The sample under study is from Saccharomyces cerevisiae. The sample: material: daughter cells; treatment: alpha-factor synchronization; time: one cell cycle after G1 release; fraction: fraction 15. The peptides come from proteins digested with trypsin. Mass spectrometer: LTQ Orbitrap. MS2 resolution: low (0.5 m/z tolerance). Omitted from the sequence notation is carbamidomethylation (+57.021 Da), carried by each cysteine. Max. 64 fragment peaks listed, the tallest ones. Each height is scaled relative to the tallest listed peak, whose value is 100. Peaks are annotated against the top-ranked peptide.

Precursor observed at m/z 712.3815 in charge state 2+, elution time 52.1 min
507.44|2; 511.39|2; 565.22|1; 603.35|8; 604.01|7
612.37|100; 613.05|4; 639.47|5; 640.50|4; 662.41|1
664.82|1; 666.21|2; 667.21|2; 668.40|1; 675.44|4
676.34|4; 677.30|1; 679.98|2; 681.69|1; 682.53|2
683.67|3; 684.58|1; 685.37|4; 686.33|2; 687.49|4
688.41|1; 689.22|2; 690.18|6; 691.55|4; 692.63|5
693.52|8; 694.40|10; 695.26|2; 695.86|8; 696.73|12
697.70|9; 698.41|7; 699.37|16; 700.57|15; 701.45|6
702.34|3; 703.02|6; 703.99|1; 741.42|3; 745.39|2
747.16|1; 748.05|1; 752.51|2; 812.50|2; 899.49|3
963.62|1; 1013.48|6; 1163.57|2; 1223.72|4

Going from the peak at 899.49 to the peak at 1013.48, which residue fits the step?
The difference is 113.99, which corresponds to asparagine (N), residue mass 114.04.

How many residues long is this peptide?
Residues: 13.

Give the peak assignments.
y(6) 741.42
y(8) +SA 899.49
y(9) +N 1013.48
y(11) +PI 1223.72
b(6) 612.37

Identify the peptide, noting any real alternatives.
SIPINSATEHLNK
Confidence: secure, 99%

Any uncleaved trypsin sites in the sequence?
None present.

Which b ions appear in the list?
b6.

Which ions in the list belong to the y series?
y6, y8, y9 and y11.

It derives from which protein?
Resistance to glucose repression protein 1 (REG1, Q00816), residues 523 to 535.